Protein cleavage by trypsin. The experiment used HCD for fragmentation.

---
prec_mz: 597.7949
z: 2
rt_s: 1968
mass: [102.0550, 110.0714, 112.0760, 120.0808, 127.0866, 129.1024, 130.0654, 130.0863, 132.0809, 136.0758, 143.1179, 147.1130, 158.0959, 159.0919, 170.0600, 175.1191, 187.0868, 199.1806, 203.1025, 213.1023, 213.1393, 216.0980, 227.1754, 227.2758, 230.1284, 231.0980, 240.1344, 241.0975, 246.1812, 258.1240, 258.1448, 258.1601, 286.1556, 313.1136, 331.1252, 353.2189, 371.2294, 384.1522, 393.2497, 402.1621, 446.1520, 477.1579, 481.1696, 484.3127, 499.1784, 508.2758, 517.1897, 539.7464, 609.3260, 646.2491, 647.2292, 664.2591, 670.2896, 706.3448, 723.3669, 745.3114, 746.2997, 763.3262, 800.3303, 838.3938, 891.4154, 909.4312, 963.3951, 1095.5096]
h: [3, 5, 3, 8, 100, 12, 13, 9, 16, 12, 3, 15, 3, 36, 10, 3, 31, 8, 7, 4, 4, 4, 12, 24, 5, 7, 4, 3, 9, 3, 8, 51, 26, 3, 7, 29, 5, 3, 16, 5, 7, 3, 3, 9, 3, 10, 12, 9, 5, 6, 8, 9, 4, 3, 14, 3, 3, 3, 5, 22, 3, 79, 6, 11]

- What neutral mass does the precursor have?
  1193.575 Da; that is (m/z − 1.00728) times 2.

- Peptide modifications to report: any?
  Modifications to report: none.

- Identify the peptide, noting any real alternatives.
  VWADNTDFVK
Reliability: 99%

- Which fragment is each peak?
  147.1130: y1, 246.1812: y2, 393.2497: y3, 508.2758: y4, 609.3260: y5, 723.3669: y6, 838.3938: y7, 909.4312: y8, 1095.5096: y9, 286.1556: b2, 129.1024: y1-H2O, 130.0863: y1-NH3, 706.3448: y6-NH3, 891.4154: y8-H2O, 539.7464: y9-NH3++, 670.2896: b6-NH3, 258.1601: a2, 216.0980: internal NT, 230.1284: internal WA-CO, 258.1240: internal WA, 313.1136: internal DNT-H2O, 331.1252: internal DNT, 402.1621: internal ADNT, 446.1520: internal DNTD, 120.0808: imm F, 159.0919: imm W

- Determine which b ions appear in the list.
  b2.

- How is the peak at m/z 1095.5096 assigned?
  m/z 1095.5096 is y9: the last 9 residues (WADNTDFVK), charge 1+.

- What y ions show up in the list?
  y1, y2, y3, y4, y5, y6, y7, y8 and y9.

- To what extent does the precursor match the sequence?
  Referenced to the computed m/z of 597.7931, the error is +3.0 ppm.